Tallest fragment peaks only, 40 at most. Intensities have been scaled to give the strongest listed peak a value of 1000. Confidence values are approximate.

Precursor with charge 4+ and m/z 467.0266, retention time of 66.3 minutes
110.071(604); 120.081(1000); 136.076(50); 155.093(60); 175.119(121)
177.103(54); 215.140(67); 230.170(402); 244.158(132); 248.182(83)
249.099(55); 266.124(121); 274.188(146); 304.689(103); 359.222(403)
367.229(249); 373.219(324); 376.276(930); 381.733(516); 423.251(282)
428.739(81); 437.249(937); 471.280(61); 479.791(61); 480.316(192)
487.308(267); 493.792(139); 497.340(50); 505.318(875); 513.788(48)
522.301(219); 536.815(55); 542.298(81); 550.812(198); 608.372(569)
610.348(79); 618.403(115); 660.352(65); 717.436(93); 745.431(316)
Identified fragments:
| m/z | ion |
|---|---|
| 376.276 | y1 |
| 505.318 | y2 |
| 618.403 | y3 |
| 367.229 | b1 |
| 480.316 | b2 |
| 608.372 | b3 |
| 304.689 | b3^2 |
| 745.431 | b4 |
| 373.219 | b4^2 |
| 437.249 | b5^2 |
| 493.792 | b6^2 |
| 522.301 | b7^2 |
| 550.812 | b8^2 |
| 487.308 | y2-18 |
| 244.158 | y2-18^2 |
| 428.739 | b5-17^2 |
| 513.788 | b7-17^2 |
| 542.298 | b8-17^2 |
| 717.436 | a4 |
| 266.124 | int(QH) |
| 110.071 | Imm-H |
| 120.081 | Imm-F |
| 230.170 | intact tag |
Best hit: [TMT6plex]-HIQHQLGGFLEK[TMT6plex] (near certain)
Modifications: a TMT 6/10/11-plex tag on the N-terminus and a TMT 6/10/11-plex tag on K12 | Formula: C80[13C]8H139N21[15N]2O21 | Precursor mass error: +2.6 ppm | Bonds covered: 11 of 11 | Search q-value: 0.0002 | From protein: KAT8 regulatory NSL complex subunit 1 (KANSL1, Q7Z3B3) | Taxon: Homo sapiens | Neutral mass: 1864.077 Da | Order not fixed by the main ion series: none

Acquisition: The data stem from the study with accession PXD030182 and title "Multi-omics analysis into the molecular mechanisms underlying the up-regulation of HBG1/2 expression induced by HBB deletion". The sample is from Homo sapiens. Experimental condition: strain: HUDEP2; material: cells; mixed conditions: wild type and HBB knockout. Protease for the digest: trypsin. Fragmentation by HCD; spectra measured on LTQ Orbitrap.